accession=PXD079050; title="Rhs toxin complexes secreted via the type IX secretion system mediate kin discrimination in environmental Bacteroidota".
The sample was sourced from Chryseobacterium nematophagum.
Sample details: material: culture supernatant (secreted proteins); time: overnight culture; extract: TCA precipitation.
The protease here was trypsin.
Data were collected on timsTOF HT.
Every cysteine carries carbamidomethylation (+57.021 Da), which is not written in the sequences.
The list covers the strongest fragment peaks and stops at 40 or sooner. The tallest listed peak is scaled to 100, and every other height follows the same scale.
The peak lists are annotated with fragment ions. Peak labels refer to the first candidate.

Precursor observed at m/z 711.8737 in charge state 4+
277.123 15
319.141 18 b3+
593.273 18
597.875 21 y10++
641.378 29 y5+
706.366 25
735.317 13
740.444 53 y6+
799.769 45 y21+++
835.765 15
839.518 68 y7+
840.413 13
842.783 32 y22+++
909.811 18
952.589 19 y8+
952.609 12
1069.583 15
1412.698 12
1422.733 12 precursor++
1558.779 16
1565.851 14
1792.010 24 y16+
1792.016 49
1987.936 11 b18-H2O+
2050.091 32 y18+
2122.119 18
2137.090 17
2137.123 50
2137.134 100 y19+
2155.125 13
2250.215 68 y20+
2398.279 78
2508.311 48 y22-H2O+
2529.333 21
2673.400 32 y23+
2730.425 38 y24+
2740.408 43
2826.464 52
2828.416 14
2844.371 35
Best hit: NGFEFISEEPKEGADNKLVVFLHPK (99%)
Chemical formula: C131H198N32O39
Theoretical neutral mass: 2843.4494 Da
Precursor error: +5.7 ppm
Intensity explained: 53%
Protein: Methylmalonyl-CoA epimerase (mce, A0A3M7LE78)
Position in protein: 94-118
Neutral mass: 2843.466 Da
Order taken from the database: P10-D15, N16-K17, F21-K25